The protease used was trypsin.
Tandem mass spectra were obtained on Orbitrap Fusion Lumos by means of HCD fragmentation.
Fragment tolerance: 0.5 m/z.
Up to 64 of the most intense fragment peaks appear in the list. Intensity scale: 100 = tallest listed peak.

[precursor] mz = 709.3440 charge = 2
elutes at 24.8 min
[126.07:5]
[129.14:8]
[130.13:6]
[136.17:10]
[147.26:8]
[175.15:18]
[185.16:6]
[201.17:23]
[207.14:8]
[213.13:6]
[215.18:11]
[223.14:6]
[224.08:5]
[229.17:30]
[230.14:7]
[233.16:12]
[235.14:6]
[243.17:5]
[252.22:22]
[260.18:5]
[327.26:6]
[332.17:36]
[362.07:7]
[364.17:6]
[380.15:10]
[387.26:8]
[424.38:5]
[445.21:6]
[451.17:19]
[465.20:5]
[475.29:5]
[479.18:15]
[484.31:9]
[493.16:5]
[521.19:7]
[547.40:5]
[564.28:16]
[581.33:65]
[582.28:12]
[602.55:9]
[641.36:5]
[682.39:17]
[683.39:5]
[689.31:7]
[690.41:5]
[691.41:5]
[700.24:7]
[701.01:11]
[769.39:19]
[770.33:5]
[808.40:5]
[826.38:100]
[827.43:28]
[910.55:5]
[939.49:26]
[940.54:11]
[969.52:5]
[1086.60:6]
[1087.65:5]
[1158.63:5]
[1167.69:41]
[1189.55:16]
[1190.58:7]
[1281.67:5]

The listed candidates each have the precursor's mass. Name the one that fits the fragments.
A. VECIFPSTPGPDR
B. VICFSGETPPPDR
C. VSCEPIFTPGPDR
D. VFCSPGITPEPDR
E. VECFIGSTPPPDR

The answer is VECFIGSTPPPDR, option E. Counting the matched b and y ions gives 9 for A, 6 for B, 2 for C, 3 for D and 13 for E.

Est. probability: 99%
Annotated peaks:
m/z 175.15: y1
m/z 387.26: y3
m/z 484.31: y4
m/z 581.33: y5
m/z 682.39: y6
m/z 769.39: y7
m/z 826.38: y8
m/z 939.49: y9
m/z 1086.60: y10
m/z 1189.55: y11
m/z 229.17: b2
m/z 332.17: b3
m/z 479.18: b4
m/z 808.40: y8-H2O
m/z 201.17: a2
m/z 451.17: a4
m/z 564.28: a5 or y5-NH3
m/z 582.28: y5 isotope
m/z 683.39: y6 isotope
m/z 770.33: y7 isotope
m/z 827.43: y8 isotope
m/z 940.54: y9 isotope
m/z 1190.58: y11 isotope